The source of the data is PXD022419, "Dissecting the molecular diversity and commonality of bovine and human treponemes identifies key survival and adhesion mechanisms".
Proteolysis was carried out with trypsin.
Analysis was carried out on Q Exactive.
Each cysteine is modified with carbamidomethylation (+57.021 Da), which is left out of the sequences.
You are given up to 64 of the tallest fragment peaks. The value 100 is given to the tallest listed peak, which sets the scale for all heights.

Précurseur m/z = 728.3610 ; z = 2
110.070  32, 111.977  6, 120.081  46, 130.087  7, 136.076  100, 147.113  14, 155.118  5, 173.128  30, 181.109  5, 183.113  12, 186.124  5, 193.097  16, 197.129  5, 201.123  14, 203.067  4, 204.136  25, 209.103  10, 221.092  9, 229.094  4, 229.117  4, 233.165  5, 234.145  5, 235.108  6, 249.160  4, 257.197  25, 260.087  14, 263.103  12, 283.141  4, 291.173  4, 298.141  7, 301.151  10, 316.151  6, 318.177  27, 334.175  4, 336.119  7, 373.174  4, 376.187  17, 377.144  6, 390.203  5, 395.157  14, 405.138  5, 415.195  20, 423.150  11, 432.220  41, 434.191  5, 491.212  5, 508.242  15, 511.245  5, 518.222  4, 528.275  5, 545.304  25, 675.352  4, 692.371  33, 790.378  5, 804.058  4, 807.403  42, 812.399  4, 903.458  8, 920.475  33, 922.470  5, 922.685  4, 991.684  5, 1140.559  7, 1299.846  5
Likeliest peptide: LSDGYLDFLNNGK - 0.99
PTMs: none; Molecular formula: C65H98N16O22; Theoretical neutral mass: 1454.7042 Da; Precursor error: +2.3 ppm; Bonds covered: 11 of 12; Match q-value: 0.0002; Protein match: M18 family aminopeptidase (TPE_1815, S6A8R5); Stretches of unproven order: L1-S2
Assignments: 147.113 [y1]; 204.136 [y2]; 318.177 [y3]; 432.220 [y4]; 545.304 [y5]; 692.371 [y6]; 807.403 [y7]; 920.475 [y8]; 1140.559 [y10]; 201.123 [b2]; 316.151 [b3]; 373.174 [b4]; 130.087 [y1-17]; 186.124 [y2-18]; 301.151 [y3-17]; 415.195 [y4-17]; 528.275 [y5-17]; 675.352 [y6-17]; 790.378 [y7-17]; 903.458 [y8-17]; 183.113 [b2-18]; 298.141 [b3-18]; 518.222 [b5-18]; 173.128 [a2]; 193.097 [int GY-28]; 203.067 [int SD]; 221.092 [int GY]; 229.094 [int NN]; 229.117 [int LD]; 235.108 [int DF-28]; 260.087 [int SDG]; 263.103 [int DF]; 334.175 [int GYL]; 336.119 [int DGY]; 376.187 [int LDF]; 423.150 [int SDGY]; 120.081 [Imm-F]; 136.076 [Imm-Y]